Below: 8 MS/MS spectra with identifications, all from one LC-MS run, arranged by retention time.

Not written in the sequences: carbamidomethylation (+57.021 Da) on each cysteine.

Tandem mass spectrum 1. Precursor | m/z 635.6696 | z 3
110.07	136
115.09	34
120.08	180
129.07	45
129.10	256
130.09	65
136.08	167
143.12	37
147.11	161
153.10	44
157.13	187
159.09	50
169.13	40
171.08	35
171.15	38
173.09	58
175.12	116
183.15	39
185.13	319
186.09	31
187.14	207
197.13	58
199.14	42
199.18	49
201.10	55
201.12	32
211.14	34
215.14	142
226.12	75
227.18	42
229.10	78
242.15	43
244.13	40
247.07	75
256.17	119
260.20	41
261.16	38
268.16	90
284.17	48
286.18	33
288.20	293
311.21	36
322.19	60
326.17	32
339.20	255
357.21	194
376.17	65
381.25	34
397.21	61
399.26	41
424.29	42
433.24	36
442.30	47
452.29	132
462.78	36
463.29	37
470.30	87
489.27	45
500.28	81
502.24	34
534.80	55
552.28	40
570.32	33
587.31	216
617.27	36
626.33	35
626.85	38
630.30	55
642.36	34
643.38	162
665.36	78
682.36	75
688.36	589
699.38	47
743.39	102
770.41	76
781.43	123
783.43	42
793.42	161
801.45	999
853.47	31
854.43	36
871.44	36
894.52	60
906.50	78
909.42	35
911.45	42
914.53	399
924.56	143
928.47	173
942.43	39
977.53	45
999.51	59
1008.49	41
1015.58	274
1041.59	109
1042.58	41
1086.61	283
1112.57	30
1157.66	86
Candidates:
#1 TLEHALQLAGQLQSMHK | confident
Mass error: -3.6 ppm
Bond coverage: 13 of 16
Assignments: [(147.11, "y1"), (284.17, "y2"), (502.24, "y4"), (630.30, "y5"), (743.39, "y6"), (871.44, "y7"), (928.47, "y8"), (999.51, "y9"), (1112.57, "y10"), (781.43, "y14(2+)"), (215.14, "b2"), (552.28, "b5"), (665.36, "b6"), (793.42, "b7"), (397.21, "b7(2+)"), (906.50, "b8"), (977.53, "b9"), (489.27, "b9(2+)"), (129.10, "y1-H2O"), (130.09, "y1-NH3"), (854.43, "y7-NH3"), (911.45, "y8-NH3"), (197.13, "b2-H2O"), (326.17, "b3-H2O"), (187.14, "a2"), (242.15, "int(LAG)"), (110.07, "imm H")]
Probable second peptide in the scan: IAATILTSPDLR, charge 2, m/z 635.87; its peaks: y1 175.12, b2 185.13, b3 256.17, y2 288.20, b4 357.21, b5 470.30, y4 500.28, y5 587.31, y6 688.36, y7 801.45, y8 914.53, y9 1015.58, y10 1086.61, y11 1157.66

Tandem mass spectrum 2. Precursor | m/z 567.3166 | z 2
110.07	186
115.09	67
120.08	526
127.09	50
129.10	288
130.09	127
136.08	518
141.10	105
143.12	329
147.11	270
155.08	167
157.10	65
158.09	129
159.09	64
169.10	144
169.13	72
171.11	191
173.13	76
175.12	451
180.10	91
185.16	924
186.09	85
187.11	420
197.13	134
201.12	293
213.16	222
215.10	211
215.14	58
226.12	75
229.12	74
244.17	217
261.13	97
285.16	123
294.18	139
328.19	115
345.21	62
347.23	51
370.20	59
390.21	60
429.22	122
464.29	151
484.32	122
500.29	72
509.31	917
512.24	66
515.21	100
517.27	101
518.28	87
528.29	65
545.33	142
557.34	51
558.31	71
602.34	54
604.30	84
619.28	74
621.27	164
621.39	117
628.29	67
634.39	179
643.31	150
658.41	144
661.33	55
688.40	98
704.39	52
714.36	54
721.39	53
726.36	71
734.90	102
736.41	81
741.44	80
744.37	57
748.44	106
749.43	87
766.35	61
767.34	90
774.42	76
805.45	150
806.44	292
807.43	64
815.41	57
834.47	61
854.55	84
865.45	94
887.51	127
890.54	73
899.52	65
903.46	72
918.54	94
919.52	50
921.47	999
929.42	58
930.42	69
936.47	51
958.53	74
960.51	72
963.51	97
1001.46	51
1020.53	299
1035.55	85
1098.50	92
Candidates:
#1 IVDGDGLGIFK | fairly confident
Mass error: +5.1 ppm
Bond coverage: 7 of 10
Assignments: [(147.11, "y1"), (294.18, "y2"), (464.29, "y4"), (634.39, "y6"), (806.44, "y8"), (921.47, "y9"), (1020.53, "y10"), (213.16, "b2"), (328.19, "b3"), (129.10, "y1-H2O"), (130.09, "y1-NH3"), (903.46, "y9-H2O"), (185.16, "a2"), (558.31, "precursor-H2O(2+)"), (120.08, "imm F")]

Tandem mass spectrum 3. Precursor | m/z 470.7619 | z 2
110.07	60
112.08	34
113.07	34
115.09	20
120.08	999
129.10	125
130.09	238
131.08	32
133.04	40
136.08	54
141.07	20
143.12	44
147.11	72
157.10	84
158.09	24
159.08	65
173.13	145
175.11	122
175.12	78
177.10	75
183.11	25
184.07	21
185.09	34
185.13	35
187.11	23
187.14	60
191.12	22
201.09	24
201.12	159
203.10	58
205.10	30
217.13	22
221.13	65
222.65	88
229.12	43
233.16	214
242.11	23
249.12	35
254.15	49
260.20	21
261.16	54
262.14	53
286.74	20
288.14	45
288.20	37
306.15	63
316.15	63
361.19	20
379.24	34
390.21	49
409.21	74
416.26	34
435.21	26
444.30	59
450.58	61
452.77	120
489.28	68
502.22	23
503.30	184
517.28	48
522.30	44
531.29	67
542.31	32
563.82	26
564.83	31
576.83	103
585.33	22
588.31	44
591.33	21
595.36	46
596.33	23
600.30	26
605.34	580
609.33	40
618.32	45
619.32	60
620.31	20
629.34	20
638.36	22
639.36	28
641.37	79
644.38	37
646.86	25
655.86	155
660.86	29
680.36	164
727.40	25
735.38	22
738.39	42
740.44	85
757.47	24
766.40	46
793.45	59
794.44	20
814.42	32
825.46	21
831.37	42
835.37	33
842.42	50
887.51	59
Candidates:
#1 FLASIFDK | confident
Mass error: +2.8 ppm
Bond coverage: 7 of 7
Assignments: [(147.11, "y1"), (262.14, "y2"), (409.21, "y3"), (522.30, "y4"), (609.33, "y5"), (680.36, "y6"), (793.45, "y7"), (261.16, "b2"), (129.10, "y1-H2O"), (130.09, "y1-NH3"), (233.16, "a2"), (120.08, "imm F")]

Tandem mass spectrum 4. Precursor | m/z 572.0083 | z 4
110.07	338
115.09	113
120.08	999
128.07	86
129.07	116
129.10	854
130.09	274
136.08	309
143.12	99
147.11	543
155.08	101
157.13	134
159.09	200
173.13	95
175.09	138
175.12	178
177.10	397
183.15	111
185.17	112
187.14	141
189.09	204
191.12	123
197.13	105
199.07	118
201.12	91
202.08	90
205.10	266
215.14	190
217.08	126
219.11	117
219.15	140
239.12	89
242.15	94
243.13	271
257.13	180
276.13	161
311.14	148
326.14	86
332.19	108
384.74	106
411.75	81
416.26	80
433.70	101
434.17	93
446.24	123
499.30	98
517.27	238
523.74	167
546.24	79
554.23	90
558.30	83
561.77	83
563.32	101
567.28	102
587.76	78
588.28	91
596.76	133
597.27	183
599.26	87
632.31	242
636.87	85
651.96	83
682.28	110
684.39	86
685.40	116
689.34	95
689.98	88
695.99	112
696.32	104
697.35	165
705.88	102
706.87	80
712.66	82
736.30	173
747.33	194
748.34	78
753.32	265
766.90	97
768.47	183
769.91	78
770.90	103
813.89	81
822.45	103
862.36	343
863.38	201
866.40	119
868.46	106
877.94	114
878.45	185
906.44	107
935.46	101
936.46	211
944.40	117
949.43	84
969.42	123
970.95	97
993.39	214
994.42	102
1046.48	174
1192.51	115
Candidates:
#1 QFYDQALQQAVMDDDANNAK | confident
Mass error: -1.1 ppm
Bond coverage: 13 of 19
Assignments: [(147.11, "y1"), (332.19, "y3"), (446.24, "y4"), (517.27, "y5"), (632.31, "y6"), (747.33, "y7"), (862.36, "y8"), (993.39, "y9"), (276.13, "b2"), (554.23, "b4"), (682.28, "b5"), (753.32, "b6"), (866.40, "b7"), (129.10, "y1-H2O"), (130.09, "y1-NH3"), (201.12, "y2-NH3"), (736.30, "b6-NH3"), (120.08, "imm F"), (136.08, "imm Y")]

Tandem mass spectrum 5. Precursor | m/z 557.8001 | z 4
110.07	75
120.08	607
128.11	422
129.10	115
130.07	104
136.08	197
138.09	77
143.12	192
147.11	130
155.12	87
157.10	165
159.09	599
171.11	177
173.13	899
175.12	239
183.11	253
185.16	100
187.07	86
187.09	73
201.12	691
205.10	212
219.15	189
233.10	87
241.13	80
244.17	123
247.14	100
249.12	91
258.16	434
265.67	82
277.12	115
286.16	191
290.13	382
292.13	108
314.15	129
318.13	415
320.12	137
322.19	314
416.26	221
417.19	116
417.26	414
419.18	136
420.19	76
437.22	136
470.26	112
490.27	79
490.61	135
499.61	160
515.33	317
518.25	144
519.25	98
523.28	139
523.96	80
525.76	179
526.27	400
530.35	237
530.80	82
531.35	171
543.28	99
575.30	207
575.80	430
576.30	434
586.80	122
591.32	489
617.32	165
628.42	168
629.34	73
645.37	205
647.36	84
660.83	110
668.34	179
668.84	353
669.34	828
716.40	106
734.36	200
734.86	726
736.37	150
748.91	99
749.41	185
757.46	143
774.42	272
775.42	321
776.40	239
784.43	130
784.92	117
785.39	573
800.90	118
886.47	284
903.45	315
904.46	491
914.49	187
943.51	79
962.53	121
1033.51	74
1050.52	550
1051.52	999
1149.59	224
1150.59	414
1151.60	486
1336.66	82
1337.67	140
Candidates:
#1 KRQLEESVDSLGEELVQLR | fairly confident
Mass error: -4.3 ppm
Bond coverage: 9 of 18
Assignments: [(175.12, "y1"), (416.26, "y3"), (515.33, "y4"), (628.42, "y5"), (757.46, "y6"), (943.51, "y8"), (784.43, "b6"), (543.28, "b9(2+)"), (586.80, "b10(2+)"), (736.37, "b13(2+)"), (800.90, "b14(2+)")]
Probable second peptide in the scan: VTMWVFEEDIGGRK, charge 3, m/z 556.28; its peaks: y1 147.11, b2 201.12, y4 417.26, y6 645.37, y7 774.42, y8 903.45, y9 1050.52, y10 1149.59

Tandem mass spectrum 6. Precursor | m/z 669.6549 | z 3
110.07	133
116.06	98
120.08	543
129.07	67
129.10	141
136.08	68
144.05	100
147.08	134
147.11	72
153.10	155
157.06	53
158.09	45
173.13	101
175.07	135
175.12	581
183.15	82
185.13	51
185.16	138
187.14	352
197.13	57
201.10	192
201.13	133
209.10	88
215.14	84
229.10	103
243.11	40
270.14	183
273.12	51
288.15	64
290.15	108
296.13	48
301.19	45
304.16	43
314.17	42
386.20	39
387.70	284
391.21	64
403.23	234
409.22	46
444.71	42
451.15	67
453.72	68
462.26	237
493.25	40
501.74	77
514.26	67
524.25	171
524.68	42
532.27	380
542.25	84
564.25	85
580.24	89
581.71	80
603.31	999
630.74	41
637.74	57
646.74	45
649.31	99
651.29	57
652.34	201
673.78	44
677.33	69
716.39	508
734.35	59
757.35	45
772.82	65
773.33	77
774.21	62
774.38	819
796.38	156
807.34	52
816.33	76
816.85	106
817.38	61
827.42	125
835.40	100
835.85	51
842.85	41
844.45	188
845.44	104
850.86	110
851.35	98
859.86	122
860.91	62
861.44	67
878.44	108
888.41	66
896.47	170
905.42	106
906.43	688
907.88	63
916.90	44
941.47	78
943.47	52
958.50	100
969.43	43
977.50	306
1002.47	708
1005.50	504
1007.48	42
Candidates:
#1 DIFRSDTAVPMPLMEER | fairly confident
Mass error: -8.6 ppm
Bond coverage: 10 of 16
Assignments: [(175.12, "y1"), (304.16, "y2"), (564.25, "y4"), (677.33, "y5"), (774.38, "y6"), (387.70, "y6(2+)"), (905.42, "y7"), (1002.47, "y8"), (501.74, "y8(2+)"), (734.35, "b6"), (835.40, "b7"), (906.43, "b8"), (453.72, "b8(2+)"), (1005.50, "b9"), (158.09, "y1-NH3"), (757.35, "y6-NH3"), (817.38, "b7-H2O"), (888.41, "b8-H2O"), (444.71, "b8-H2O(2+)"), (201.13, "a2"), (878.44, "a8"), (977.50, "a9"), (391.21, "int(FRS)"), (120.08, "imm F")]

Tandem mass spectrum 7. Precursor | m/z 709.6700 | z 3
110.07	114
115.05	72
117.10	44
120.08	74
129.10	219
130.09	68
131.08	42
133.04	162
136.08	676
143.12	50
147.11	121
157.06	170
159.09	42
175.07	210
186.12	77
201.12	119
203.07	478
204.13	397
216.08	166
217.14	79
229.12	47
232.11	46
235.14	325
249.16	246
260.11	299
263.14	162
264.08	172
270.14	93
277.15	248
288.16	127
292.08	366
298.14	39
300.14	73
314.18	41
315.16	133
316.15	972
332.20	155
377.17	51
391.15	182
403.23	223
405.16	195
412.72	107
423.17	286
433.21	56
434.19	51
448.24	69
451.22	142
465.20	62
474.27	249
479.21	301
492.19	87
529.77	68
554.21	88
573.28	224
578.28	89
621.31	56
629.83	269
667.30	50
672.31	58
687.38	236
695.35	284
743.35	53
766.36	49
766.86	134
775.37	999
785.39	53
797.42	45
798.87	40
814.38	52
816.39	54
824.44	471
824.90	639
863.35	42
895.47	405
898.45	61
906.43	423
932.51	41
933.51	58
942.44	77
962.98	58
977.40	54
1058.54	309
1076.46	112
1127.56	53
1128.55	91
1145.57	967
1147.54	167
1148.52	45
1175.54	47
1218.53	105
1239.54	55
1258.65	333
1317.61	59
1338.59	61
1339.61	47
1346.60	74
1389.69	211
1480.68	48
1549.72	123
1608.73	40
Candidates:
#1 SDIYVCMISYAHNVAAQGK | confident
Mass error: -2.0 ppm
Bond coverage: 15 of 18
Assignments: [(147.11, "y1"), (204.13, "y2"), (403.23, "y4"), (474.27, "y5"), (687.38, "y7"), (824.44, "y8"), (412.72, "y8(2+)"), (895.47, "y9"), (448.24, "y9(2+)"), (1058.54, "y10"), (529.77, "y10(2+)"), (1145.57, "y11"), (573.28, "y11(2+)"), (1258.65, "y12"), (629.83, "y12(2+)"), (1389.69, "y13"), (695.35, "y13(2+)"), (1549.72, "y14"), (775.37, "y14(2+)"), (824.90, "y15(2+)"), (906.43, "y16(2+)"), (962.98, "y17(2+)"), (203.07, "b2"), (316.15, "b3"), (479.21, "b4"), (578.28, "b5"), (129.10, "y1-H2O"), (130.09, "y1-NH3"), (186.12, "y2-H2O"), (314.18, "y3-H2O"), (315.16, "y3-NH3"), (1127.56, "y11-H2O"), (621.31, "y12-NH3(2+)"), (766.36, "y14-H2O(2+)"), (766.86, "y14-NH3(2+)"), (816.39, "y15-NH3(2+)"), (298.14, "b3-H2O"), (175.07, "a2"), (288.16, "a3"), (451.22, "a4"), (201.12, "int(IS)"), (229.12, "int(DI)"), (232.11, "int(VC-CO)"), (235.14, "int(YV-CO)"), (249.16, "int(IY-CO)"), (260.11, "int(VC)"), (263.14, "int(YV)"), (264.08, "int(CM-CO)"), (277.15, "int(IY)"), (292.08, "int(CM)"), (391.15, "int(VCM)"), (405.16, "int(CMI)"), (423.17, "int(YVC)"), (492.19, "int(CMIS)"), (554.21, "int(YVCM)"), (110.07, "imm H"), (133.04, "imm C(cam)"), (136.08, "imm Y")]

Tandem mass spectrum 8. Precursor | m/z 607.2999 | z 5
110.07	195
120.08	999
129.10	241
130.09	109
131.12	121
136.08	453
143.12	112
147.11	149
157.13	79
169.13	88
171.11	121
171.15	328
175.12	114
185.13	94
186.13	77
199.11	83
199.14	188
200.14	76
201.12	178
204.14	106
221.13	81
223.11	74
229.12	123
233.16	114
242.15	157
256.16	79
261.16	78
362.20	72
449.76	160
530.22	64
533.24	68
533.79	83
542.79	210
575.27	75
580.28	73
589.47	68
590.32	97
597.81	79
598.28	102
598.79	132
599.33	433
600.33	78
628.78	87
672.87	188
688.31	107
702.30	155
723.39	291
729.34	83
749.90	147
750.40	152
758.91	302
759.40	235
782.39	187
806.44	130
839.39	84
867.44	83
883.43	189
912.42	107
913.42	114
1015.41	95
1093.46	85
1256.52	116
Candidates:
#1 LQEGYDHSYYFIATFIADHIRHHAK | fairly confident
Mass error: -3.2 ppm
Bond coverage: 11 of 24
Assignments: [(147.11, "y1"), (449.76, "y7(2+)"), (542.79, "y9(2+)"), (362.20, "y9(3+)"), (599.33, "y10(2+)"), (672.87, "y11(2+)"), (723.39, "y12(2+)"), (758.91, "y13(2+)"), (242.15, "b2"), (1093.46, "b9"), (1256.52, "b10"), (628.78, "b10(2+)"), (702.30, "b11(2+)"), (129.10, "y1-H2O"), (130.09, "y1-NH3"), (200.14, "y2-H2O"), (201.12, "y2-NH3"), (533.79, "y9-H2O(2+)"), (590.32, "y10-H2O(2+)"), (749.90, "y13-H2O(2+)"), (750.40, "y13-NH3(2+)"), (806.44, "y14-H2O(2+)"), (157.13, "int(IA-CO)"), (185.13, "int(IA)"), (233.16, "int(FI-CO)"), (261.16, "int(FI)"), (110.07, "imm H"), (120.08, "imm F"), (136.08, "imm Y")]

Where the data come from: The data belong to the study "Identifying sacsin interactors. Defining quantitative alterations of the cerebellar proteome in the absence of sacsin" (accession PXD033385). The study covers Homo sapiens and Mus musculus. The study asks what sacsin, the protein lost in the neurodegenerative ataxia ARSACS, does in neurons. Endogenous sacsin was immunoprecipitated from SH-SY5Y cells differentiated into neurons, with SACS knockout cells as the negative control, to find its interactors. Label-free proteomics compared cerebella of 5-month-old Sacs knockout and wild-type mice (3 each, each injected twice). Recorded for this sample: strain: C57BL/6; material: cerebellum; genotype: Sacs knockout; extract: whole tissue lysate (8 M urea); method: Orbitrap Exploris 480. Cleavage enzyme: trypsin. Spectra were acquired by HCD fragmentation.